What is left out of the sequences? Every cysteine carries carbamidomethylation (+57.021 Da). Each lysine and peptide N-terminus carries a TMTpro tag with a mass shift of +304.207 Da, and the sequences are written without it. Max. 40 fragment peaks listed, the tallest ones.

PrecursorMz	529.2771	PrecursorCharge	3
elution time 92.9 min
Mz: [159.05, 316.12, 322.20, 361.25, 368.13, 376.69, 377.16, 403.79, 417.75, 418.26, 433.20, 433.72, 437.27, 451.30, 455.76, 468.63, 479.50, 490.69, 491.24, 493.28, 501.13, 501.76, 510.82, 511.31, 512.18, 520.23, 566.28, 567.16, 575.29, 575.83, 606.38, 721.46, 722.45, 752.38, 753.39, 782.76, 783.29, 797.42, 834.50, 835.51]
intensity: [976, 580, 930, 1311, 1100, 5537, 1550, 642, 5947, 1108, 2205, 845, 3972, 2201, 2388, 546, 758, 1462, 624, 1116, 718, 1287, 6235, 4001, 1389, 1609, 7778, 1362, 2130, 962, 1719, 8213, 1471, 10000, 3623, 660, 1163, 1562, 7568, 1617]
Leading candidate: STLDIWEDFR - 99%
Mods: only the fixed ones
Calculated mass: 1584.8109 Da
Share of listed intensity explained: 75%
Cleavages seen: 7 of 9
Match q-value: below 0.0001
Protein match: Putative membrane protein (KY5_2011c, A0A291Q5N9)
Taxon: Streptomyces formicae
Measured neutral mass: 1584.809 Da
Residues the ladder does not order: S1-T2, F9-R10
Peak annotations: imm W (159.05), y2 (322.20), b4(2+) (361.25), y5(2+) (376.69), b5(2+) (417.75), y6(2+) (433.20), y3 (437.27), y7(2+) (490.69), b2 (493.28), b6(2+) (510.82), y4 (566.28), y4 13C (567.16), b7(2+) (575.29), b3 (606.38), b4 (721.46), b4 13C (722.45), y5 (752.38), y5 13C (753.39), b5 (834.50), b5 13C (835.51)

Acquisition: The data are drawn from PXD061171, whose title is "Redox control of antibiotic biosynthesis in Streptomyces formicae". The sample under study is from Streptomyces formicae. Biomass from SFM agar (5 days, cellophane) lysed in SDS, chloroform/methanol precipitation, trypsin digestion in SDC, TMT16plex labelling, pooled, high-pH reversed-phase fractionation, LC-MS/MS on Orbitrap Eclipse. Sample details: material: whole-cell biomass; medium: SFM agar; time: 5 days growth. Enzyme used for proteolysis: trypsin. The mass spectrometer used was Orbitrap Eclipse, with CID as the fragmentation method. Fragment masses are of low resolution, good to about 0.5 m/z.